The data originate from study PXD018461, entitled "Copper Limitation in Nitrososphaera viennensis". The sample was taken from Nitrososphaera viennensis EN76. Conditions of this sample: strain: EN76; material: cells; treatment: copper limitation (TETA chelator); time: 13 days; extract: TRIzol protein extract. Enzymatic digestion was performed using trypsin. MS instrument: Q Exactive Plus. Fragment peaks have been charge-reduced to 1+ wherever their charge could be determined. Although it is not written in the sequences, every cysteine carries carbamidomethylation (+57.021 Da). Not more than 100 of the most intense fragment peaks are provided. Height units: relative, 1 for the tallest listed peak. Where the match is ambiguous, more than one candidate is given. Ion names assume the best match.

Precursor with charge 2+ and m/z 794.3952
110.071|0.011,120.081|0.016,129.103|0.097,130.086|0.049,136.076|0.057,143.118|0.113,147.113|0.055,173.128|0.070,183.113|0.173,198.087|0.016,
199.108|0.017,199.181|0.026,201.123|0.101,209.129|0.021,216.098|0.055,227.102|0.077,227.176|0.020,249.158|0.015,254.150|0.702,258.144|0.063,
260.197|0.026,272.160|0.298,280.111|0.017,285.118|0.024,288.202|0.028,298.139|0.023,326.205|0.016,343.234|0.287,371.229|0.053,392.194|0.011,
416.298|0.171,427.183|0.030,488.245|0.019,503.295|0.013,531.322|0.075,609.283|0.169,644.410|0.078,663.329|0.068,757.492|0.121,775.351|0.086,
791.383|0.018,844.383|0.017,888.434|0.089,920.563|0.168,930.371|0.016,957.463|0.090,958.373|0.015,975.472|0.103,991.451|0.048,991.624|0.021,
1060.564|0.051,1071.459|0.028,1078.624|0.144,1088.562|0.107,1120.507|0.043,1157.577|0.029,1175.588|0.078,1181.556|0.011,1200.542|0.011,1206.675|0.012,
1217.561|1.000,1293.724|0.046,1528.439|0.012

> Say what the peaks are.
{"147.11": "y1 +K", "260.20": "y2 +L", "503.30": "y4 +GW", "663.33": "y5 +C", "791.38": "y6 +Q", "1120.51": "y9 +EAE", "1217.56": "y10 +P", "609.28": "y10^2", "201.12": "b2 +LS", "272.16": "b3 +A", "371.23": "b4 +V", "129.10": "y1-H2O", "130.09": "y1-NH3", "1200.54": "y10-NH3", "183.11": "b2-H2O", "254.15": "b3-H2O", "173.13": "a2", "343.23": "a4", "199.11": "int PE-CO", "227.10": "int PE", "258.14": "int SAV", "298.14": "int PEA", "427.18": "int PEAE"}

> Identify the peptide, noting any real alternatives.
#1 LSAVPEAEQCGWLK | secure, 99%

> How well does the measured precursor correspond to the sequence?
A theoretical m/z of 794.3954 puts the error at -0.3 ppm.

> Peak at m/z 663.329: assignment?
m/z: 663.329 | Ion: y5 | Description: the last 5 residues (CGWLK), charge 1+

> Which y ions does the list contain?
y1, y2, y4, y5, y6, y9 and y10.

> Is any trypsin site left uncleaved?
No site was missed.